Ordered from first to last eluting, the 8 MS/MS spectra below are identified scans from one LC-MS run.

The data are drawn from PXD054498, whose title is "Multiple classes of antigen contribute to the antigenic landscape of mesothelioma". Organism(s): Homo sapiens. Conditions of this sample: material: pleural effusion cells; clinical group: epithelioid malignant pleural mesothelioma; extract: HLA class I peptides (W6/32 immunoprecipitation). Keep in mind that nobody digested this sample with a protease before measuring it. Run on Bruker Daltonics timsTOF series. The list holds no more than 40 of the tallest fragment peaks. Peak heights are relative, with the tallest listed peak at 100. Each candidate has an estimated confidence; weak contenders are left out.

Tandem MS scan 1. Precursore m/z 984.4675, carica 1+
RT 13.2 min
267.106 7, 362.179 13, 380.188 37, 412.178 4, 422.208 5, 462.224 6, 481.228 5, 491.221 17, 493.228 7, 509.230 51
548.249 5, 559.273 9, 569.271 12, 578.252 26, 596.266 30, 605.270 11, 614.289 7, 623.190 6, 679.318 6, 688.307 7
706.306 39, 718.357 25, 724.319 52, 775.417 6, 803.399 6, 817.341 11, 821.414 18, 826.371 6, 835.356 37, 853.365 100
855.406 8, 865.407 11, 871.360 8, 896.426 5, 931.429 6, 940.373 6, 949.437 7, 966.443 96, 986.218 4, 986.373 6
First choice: EHLESQEL, fairly high
Peak assignments: 605.270 y5 | 718.357 y6 | 855.406 y7 | 267.106 b2 | 380.188 b3 | 509.230 b4 | 596.266 b5 | 724.319 b6 | 853.365 b7 | 491.221 b4-18 | 578.252 b5-18 | 706.306 b6-18 | 835.356 b7-18 | 481.228 a4 | 966.443 p-18

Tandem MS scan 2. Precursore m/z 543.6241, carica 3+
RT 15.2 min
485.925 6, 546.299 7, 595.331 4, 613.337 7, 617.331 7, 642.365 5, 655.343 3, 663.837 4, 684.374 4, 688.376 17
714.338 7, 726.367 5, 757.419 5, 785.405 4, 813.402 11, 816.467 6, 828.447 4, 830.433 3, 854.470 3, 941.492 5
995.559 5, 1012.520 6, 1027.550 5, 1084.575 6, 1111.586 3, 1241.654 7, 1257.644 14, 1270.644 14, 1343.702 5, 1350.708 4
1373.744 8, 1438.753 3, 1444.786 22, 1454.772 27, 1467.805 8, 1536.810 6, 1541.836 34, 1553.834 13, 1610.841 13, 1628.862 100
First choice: SPADKTNVKAAWGKVG, high
Peak assignments: 546.299 y5 | 617.331 y6 | 688.376 y7 | 816.467 y8 | 1373.744 y13 | 1444.786 y14 | 1541.836 y15 | 714.338 b7 | 813.402 b8 | 941.492 b9 | 1012.520 b10 | 663.837 b13^2+ | 1454.772 b14 | 1553.834 b15 | 1536.810 b15-17 | 785.405 a8 | 1628.862 p

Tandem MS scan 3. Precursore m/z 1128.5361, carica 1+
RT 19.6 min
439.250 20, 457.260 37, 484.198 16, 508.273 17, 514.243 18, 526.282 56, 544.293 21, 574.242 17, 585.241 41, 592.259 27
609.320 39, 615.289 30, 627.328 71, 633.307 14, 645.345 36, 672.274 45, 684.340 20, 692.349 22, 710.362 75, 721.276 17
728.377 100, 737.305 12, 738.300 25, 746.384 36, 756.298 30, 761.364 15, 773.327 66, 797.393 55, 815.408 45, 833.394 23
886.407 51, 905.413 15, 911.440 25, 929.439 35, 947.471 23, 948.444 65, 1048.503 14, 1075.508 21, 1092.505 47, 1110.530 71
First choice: EIITSTTSNY, high
Peak assignments: 484.198 y4 | 585.241 y5 | 672.274 y6 | 773.327 y7 | 886.407 y8 | 457.260 b4 | 544.293 b5 | 645.345 b6 | 746.384 b7 | 947.471 b9 | 756.298 y7-17 | 526.282 b5-18 | 627.328 b6-18 | 728.377 b7-18 | 815.408 b8-18 | 929.439 b9-18 | 1110.530 p-18

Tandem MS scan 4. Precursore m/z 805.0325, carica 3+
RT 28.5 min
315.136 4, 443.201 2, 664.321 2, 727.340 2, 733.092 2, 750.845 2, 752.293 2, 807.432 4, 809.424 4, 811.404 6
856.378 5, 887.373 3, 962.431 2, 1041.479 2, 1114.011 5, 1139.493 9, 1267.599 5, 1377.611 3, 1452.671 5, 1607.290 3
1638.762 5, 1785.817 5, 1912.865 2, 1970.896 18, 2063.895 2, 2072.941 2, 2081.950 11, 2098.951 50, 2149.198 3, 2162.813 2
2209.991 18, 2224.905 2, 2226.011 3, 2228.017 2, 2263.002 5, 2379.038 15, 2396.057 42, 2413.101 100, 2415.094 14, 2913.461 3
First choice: WQQGQFWGQKPWSQHYHQG, high
Peak assignments: 1139.493 y9 | 1267.599 y10 | 1452.671 y12 | 1638.762 y13 | 1785.817 y14 | 1970.896 y16 | 2098.951 y17 | 1114.011 y18^2+ | 443.201 b3 | 2072.941 b16 | 2209.991 b17 | 2081.950 y17-17 | 1041.479 y17-17^2+ | 2413.101 p

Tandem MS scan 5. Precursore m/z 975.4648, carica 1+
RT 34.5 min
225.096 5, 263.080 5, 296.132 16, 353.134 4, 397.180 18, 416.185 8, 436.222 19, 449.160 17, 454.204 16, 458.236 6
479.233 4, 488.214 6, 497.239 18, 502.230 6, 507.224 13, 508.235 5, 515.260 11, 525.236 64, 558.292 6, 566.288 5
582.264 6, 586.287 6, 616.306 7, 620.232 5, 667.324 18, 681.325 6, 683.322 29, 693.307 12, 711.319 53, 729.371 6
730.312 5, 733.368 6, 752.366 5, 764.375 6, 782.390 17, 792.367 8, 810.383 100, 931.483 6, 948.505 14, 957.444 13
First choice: SHATGAWVF, high
Peak assignments: 225.096 b2 | 296.132 b3 | 397.180 b4 | 454.204 b5 | 525.236 b6 | 711.319 b7 | 810.383 b8 | 733.368 y7-18 | 507.224 b6-18 | 693.307 b7-18 | 792.367 b8-18 | 497.239 a6 | 683.322 a7 | 782.390 a8 | 957.444 p-18 | 416.185 internal-TGAW | 508.235 b6-18 iso1

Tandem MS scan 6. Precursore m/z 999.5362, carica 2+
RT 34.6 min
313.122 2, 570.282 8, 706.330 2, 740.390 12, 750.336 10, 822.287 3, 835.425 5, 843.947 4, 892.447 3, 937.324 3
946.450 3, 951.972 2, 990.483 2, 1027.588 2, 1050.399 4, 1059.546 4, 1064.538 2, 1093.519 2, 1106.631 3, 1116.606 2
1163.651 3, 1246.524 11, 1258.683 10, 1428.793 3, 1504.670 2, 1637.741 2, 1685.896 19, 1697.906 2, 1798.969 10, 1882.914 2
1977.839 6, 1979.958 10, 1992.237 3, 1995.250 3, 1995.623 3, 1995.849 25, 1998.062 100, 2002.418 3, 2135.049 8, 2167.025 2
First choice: AQLPSSGVPRLGPPAPNGPSV, fairly high
Peak assignments: 570.282 y6 | 835.425 y9 | 892.447 y10 | 1258.683 y13 | 1685.896 y18 | 1798.969 y19 | 740.390 b8 | 1106.631 b11 | 1163.651 b12 | 1428.793 b15 | 1998.062 p

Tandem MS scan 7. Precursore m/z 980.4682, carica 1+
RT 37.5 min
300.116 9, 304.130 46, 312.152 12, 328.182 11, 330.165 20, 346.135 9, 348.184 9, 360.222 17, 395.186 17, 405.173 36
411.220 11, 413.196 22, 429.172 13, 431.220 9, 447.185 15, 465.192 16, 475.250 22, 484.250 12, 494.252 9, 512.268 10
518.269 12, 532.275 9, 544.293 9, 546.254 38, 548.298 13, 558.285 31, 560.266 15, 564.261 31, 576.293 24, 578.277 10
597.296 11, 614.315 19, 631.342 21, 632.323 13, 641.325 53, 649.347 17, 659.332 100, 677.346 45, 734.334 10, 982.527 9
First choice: FVIDTTPGM, high
Peak assignments: 304.130 y3 | 405.173 y4 | 734.334 y7 | 360.222 b3 | 475.250 b4 | 576.293 b5 | 677.346 b6 | 558.285 b5-18 | 659.332 b6-18 | 548.298 a5 | 649.347 a6 | 312.152 internal-IDT-18 | 328.182 internal-VID | 330.165 internal-IDT

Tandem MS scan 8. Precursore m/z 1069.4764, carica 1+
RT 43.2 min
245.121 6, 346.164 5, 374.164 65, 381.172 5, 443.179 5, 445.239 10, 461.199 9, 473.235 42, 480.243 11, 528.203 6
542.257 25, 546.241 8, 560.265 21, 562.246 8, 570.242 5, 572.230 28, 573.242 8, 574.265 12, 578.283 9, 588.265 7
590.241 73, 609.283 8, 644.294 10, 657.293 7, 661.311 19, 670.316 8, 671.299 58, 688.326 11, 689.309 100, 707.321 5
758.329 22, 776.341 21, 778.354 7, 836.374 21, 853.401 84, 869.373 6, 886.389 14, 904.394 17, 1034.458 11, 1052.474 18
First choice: DTPFEVSQF, high
Peak assignments: 381.172 y3 | 480.243 y4 | 609.283 y5 | 853.401 y7 | 461.199 b4 | 590.241 b5 | 689.309 b6 | 776.341 b7 | 904.394 b8 | 836.374 y7-17 | 572.230 b5-18 | 671.299 b6-18 | 758.329 b7-18 | 886.389 b8-18 | 562.246 a5 | 661.311 a6 | 374.164 internal-PFE | 473.235 internal-PFEV | 560.265 internal-PFEVS | 688.326 internal-PFEVSQ | 573.242 b5-18 iso1